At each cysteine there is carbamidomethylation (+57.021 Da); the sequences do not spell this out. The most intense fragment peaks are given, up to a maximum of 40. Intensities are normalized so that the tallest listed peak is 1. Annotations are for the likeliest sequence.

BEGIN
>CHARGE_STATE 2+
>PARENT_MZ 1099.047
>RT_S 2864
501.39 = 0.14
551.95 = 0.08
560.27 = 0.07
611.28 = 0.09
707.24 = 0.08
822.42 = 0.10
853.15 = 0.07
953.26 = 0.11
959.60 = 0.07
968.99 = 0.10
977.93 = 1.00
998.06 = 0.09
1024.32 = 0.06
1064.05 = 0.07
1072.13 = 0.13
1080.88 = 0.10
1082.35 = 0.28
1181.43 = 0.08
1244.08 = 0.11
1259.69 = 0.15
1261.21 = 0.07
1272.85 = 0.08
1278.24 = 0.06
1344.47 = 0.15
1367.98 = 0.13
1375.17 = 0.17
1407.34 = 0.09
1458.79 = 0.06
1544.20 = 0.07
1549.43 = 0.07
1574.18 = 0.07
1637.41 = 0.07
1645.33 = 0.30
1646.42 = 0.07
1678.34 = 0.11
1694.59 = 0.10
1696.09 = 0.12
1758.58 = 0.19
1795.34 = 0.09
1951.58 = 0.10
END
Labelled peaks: {"551.95": "b5", "560.27": "y6", "707.24": "y7", "822.42": "y8", "853.15": "b8", "953.26": "y9", "968.99": "y18-H2O^2", "977.93": "y18^2", "998.06": "b9-H2O", "1082.35": "y10", "1181.43": "y11", "1344.47": "y12", "1375.17": "b12", "1637.41": "b14", "1645.33": "y15", "1646.42": "y15 isotope", "1694.59": "b15", "1758.58": "y16", "1795.34": "b16", "1951.58": "b18"}
Peptide: EIPVIADDYVEMDFGTGVVK [0.99]
Molecular formula: C99H153N21O33S | Theoretical neutral mass: 2196.0660 Da | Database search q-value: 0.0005 | Species: Trichococcus patagoniensis | Neutral mass: 2196.079 Da | Order not shown by the fragments: E1-I2, P3-V4, A6-D8, G17-V18, V19-K20

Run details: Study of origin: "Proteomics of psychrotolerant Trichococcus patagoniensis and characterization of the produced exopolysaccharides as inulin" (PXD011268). Organism: Trichococcus patagoniensis. Conditions of this sample: strain: DSM 18806T; material: cells; treatment: growth at 30 °C; extract: French press lysate, in-gel tryptic digest; fraction: gel slice a. Digestion was done with trypsin. The spectra come from LTQ Orbitrap, and fragmentation was by CID. The fragment scans are low resolution (about ±0.5 m/z).